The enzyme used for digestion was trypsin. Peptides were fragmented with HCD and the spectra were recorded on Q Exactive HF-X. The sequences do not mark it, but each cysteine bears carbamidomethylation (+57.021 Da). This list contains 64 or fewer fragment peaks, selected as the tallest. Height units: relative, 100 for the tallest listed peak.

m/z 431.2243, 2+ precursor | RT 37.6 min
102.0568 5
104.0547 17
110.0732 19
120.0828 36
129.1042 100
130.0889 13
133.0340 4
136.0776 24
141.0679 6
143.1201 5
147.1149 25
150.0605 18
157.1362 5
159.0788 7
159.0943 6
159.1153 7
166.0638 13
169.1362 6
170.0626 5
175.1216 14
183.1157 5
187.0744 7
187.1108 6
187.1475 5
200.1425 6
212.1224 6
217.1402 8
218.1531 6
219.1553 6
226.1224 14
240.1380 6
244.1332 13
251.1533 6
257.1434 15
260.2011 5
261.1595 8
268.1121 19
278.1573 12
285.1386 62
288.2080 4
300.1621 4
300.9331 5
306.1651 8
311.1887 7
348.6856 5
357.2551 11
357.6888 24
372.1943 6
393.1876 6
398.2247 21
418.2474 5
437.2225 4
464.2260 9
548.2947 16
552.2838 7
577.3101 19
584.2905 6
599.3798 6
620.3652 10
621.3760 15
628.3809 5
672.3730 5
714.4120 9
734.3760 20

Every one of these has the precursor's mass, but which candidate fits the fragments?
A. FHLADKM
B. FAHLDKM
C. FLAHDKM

A, FHLADKM. Matched b and y ion counts: 9 for A, 5 for B and 6 for C.

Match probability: 99%
Annotated peaks:
m/z 285.1386: b2
m/z 120.0828: F immonium
m/z 357.6888: y6++
m/z 398.2247: b3
m/z 110.0732: H immonium
m/z 577.3101: y5
m/z 150.0605: y1
m/z 104.0547: M immonium
m/z 257.1434: a2
m/z 278.1573: y2
m/z 464.2260: y4
m/z 584.2905: b5
m/z 393.1876: y3
m/z 348.6856: y6-H2O++
m/z 300.1621: int(LAD)
m/z 437.2225: int(HLAD)